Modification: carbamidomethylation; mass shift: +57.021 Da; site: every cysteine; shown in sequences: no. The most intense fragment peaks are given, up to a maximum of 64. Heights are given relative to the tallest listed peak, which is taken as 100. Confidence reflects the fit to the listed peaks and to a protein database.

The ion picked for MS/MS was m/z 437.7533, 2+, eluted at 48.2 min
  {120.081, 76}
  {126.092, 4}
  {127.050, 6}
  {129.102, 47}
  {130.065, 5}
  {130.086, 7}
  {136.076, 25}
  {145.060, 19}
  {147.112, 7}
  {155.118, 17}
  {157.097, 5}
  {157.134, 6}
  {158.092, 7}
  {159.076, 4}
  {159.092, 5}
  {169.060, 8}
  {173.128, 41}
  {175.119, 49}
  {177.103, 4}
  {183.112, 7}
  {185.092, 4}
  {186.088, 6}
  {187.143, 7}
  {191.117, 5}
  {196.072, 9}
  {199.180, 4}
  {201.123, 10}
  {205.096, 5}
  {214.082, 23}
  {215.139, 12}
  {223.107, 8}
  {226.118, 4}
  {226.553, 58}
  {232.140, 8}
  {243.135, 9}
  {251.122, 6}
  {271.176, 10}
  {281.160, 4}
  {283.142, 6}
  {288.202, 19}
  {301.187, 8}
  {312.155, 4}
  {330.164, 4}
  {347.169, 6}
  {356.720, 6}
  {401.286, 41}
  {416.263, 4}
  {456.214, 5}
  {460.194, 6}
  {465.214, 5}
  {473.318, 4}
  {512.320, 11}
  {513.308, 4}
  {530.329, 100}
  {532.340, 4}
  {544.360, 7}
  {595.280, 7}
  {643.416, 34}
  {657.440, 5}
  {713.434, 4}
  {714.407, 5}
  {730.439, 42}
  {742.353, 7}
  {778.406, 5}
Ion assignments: 175.119: y1; 288.202: y2; 401.286: y3; 530.329: y4; 643.416: y5; 730.439: y6; 145.060: b2; 158.092: y1-NH3; 271.176: y2-NH3; 512.320: y4-H2O; 513.308: y4-NH3; 356.720: y6-H2O 2+; 127.050: b2-H2O; 214.082: b3-H2O; 456.214: b5-H2O; 173.128: int. SL-CO; 183.112: int. SL-H2O; 201.123: int. SL; 215.139: int. LE-CO; 243.135: int. LE; 312.155: int. SLE-H2O; 330.164: int. SLE
Proposed peptides:
1. GSSLEILR, 99%
Modified residues: none | Formula: C37H67N11O13 | Theoretical neutral mass: 873.4920 Da | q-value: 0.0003 | Protein match: PpiC domain-containing protein (Ferpe_1476, H9UDF2) | Residues: 422-429 | Protein's organism: Fervidobacterium pennivorans | Measured neutral mass: 873.492 Da | Order not shown by the fragments: G1-S2

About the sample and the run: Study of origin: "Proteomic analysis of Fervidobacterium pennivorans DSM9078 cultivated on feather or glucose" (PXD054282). Sampled organism(s): Fervidobacterium pennivorans DSM 9078. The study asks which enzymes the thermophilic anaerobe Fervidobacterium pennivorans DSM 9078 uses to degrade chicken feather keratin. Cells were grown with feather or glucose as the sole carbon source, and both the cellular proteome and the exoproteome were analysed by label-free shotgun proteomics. Proteins were extracted by bead-beating, briefly run into SDS-PAGE as a single band, alkylated and digested with trypsin. Peptides were analysed on an Orbitrap Exploris 480 in data-dependent mode and quantified by spectral counting. Sample details: strain: DSM 9078; genome: CP003260. Digestion enzyme: trypsin. For these measurements the instrument was Orbitrap Exploris 480.